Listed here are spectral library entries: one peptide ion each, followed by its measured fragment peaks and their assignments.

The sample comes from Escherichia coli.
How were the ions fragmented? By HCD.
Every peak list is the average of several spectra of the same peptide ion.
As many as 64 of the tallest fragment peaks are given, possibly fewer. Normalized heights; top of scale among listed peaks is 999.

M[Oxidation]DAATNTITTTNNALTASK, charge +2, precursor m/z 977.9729
147.113	33	y1
199.072	32	b2-CH4SO
217.118	34	y2-NH3
226.119	59	int. AAT-H2O
229.155	44	?
234.145	82	y2
242.078	37	?
244.130	80	int. AAT
263.070	294	b2
270.109	63	b3-CH4SO
283.141	28	?
305.183	84	y3
306.112	31	a3
314.172	118	?
316.096	35	b3-H2O
334.107	404	b3
341.145	59	b4-CH4SO
380.153	65	?
397.182	88	?
405.144	141	b4
406.230	169	y4
468.258	63	?
479.225	95	?
488.180	75	b5-H2O
496.252	213	?
506.191	62	b5
519.316	82	y5
552.242	49	?
575.244	34	?
590.351	50	y6
602.225	26	b6-H2O
640.345	32	?
643.324	99	?
650.326	98	?
651.313	85	?
668.337	146	?
669.332	36	?
703.269	65	b7-H2O
704.259	34	b7-NH3
704.393	49	y7
721.283	44	b7
730.354	54	?
770.371	29	b8-CH4SO
777.343	53	?
787.380	66	?
788.364	54	?
798.376	36	?
805.385	999	?
816.361	40	b8-H2O
818.441	75	y8
902.438	31	?
919.485	117	y9
960.456	57	?
1020.533	154	y10
1104.558	52	y11-NH3
1121.580	451	y11
1234.663	184	y12
1335.717	120	y13
1431.737	30	y14-H2O
1432.735	55	y14-NH3
1449.759	130	y14
1533.778	50	y15-NH3
1550.806	132	y15
1621.844	62	y16
Match probability: 99%